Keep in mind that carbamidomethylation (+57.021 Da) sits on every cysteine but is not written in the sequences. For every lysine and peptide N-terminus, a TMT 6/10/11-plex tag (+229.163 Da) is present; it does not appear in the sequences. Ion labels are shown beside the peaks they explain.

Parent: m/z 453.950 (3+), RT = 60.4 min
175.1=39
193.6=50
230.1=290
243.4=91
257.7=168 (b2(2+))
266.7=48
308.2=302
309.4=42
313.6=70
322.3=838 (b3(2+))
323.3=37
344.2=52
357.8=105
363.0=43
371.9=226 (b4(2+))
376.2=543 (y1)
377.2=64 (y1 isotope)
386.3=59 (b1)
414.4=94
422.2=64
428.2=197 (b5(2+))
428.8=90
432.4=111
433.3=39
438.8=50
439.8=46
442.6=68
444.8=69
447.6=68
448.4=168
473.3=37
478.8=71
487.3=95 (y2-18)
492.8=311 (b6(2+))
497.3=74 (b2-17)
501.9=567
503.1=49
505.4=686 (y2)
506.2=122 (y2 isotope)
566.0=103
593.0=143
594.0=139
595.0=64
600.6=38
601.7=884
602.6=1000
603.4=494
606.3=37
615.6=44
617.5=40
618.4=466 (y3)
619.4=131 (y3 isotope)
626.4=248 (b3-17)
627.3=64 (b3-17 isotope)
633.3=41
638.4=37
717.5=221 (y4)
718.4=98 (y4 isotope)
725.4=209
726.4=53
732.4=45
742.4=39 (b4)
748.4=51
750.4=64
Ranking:
1) RQEVLEK [99%]
PTMs: only the fixed ones
Formula: C54[13C]8H108N14[15N]2O17
Matched intensity: 43%
Cleavages seen: 6 of 6
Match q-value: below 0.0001
Protein match: RNA-binding protein 27 (RBM27, Q9P2N5)
Residues: 830-836
Protein's organism: Homo sapiens
Measured neutral mass: 1358.828 Da
Order not shown by the fragments: none

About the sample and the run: The sample was taken from Homo sapiens. Proteins were subjected to digestion with trypsin. Instrument: Orbitrap Fusion, CID. The fragment scans are low resolution (about ±0.5 m/z).